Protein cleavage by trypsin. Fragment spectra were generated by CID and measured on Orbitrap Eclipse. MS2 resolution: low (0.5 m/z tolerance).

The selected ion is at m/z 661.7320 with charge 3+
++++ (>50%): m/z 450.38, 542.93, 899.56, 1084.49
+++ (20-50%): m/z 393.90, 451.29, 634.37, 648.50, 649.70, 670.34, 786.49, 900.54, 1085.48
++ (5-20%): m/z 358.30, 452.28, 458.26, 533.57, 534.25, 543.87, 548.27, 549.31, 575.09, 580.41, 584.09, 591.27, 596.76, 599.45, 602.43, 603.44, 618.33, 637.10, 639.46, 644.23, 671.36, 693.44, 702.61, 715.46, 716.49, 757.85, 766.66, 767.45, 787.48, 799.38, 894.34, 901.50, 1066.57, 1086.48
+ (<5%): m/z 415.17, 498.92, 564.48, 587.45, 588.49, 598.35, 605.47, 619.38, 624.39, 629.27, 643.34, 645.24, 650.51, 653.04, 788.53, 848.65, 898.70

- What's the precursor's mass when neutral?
  1982.174 Da, calculated as (m/z − 1.00728) × 3.

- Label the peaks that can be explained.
  458.26: y4; 670.34: y6 +PD; 799.38: y7 +E; 1084.49: y10 +PST; 542.93: y10^2; 599.45: y11^2 +L; 602.43: b3 +[+304.2071]-IAL; 715.46: b4 +L; 358.30: b4^2; 786.49: b5 +A; 393.90: b5^2; 899.56: b6 +L; 848.65: b14^2; 584.09: b9-H2O^2; 648.50: b10-H2O^2; 450.38: b6^2 or y8^2; 603.44: b3 M+1; 671.36: y6 M+1; 787.48: b5 M+1; 900.54: b6 M+1; 1085.48: y10 M+1

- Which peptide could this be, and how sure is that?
    [+304.2071]-IALLALPSTEPDGLLR: 99%

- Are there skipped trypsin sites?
  No site was missed.